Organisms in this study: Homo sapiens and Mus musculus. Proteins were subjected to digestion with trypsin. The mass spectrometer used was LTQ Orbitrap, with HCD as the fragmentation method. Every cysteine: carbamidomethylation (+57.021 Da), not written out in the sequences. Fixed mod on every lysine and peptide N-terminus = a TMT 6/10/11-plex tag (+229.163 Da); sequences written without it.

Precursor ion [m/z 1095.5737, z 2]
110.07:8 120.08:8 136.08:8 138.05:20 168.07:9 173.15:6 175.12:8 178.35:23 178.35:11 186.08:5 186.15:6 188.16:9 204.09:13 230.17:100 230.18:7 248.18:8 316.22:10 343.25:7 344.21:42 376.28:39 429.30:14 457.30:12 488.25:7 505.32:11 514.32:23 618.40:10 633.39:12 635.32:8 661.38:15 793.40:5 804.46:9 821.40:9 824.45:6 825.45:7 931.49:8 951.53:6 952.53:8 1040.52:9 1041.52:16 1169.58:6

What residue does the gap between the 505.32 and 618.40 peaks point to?
The separation is 113.08, consistent with leucine or isoleucine (L/I) at residue mass 113.08.

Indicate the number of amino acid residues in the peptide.
15 residues long.

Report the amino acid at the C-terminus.
It is lysine (K).

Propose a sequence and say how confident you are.
NLGFYTDQAFGELEK
Assignment confidence: high, 99%

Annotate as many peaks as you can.
120.08,F immonium
136.08,Y immonium
230.17,intact tag
316.22,a1+
344.21,b1+
376.28,y1+
429.30,a2+
457.30,b2+
505.32,y2+
514.32,b3+
618.40,y3+
633.39,a4+
661.38,b4+
804.46,y5+
824.45,b5+
951.53,y6+
1040.52,b7+

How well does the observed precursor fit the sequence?
Compared with the calculated m/z (1095.5778), the error amounts to -3.7 ppm.

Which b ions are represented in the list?
b1, b2, b3, b4, b5 and b7.

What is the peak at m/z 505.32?
The ion y2+ accounts for m/z 505.32: the last 2 residues (EK), charge 1+.

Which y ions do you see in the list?
y1, y2, y3, y5 and y6.